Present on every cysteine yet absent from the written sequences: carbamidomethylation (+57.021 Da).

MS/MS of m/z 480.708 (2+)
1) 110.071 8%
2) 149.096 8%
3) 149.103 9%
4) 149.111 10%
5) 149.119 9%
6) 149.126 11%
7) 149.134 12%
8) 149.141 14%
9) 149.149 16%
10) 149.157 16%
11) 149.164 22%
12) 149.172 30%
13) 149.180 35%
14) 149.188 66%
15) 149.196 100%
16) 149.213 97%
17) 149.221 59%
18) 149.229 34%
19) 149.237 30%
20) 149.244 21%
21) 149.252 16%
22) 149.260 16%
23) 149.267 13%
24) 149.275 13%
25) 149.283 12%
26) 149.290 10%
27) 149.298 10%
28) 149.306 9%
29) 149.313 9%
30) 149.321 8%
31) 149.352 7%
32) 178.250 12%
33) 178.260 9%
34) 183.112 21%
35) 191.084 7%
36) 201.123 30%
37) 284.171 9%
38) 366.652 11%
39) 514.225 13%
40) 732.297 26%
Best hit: EVAM[Oxidation]DDHK
How sure: less likely
Could also be: EVSMDDHK (less likely)
Measured neutral mass: 959.401 Da
Peak assignments under the best match:
1) 110.071 8% = immonium H
2) 149.096 8% = n/a
3) 149.103 9% = n/a
4) 149.111 10% = n/a
5) 149.119 9% = n/a
6) 149.126 11% = n/a
7) 149.134 12% = n/a
8) 149.141 14% = n/a
9) 149.149 16% = n/a
10) 149.157 16% = n/a
11) 149.164 22% = n/a
12) 149.172 30% = n/a
13) 149.180 35% = n/a
14) 149.188 66% = n/a
15) 149.196 100% = n/a
16) 149.213 97% = n/a
17) 149.221 59% = n/a
18) 149.229 34% = n/a
19) 149.237 30% = n/a
20) 149.244 21% = n/a
21) 149.252 16% = n/a
22) 149.260 16% = n/a
23) 149.267 13% = n/a
24) 149.275 13% = n/a
25) 149.283 12% = n/a
26) 149.290 10% = n/a
27) 149.298 10% = n/a
28) 149.306 9% = n/a
29) 149.313 9% = n/a
30) 149.321 8% = n/a
31) 149.352 7% = n/a
32) 178.250 12% = n/a
33) 178.260 9% = n/a
34) 183.112 21% = n/a
35) 191.084 7% = n/a
36) 201.123 30% = a2
37) 284.171 9% = y2
38) 366.652 11% = y6^2
39) 514.225 13% = y4
40) 732.297 26% = y6

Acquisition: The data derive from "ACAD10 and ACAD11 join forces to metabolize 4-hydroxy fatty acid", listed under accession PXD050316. Taxonomy: Homo sapiens. Sample details: material: cell lysate affinity pull-down; extract: anti-HA pull-down. Proteins were subjected to digestion with trypsin. Note that the data were acquired on Orbitrap Fusion Lumos with HCD fragmentation.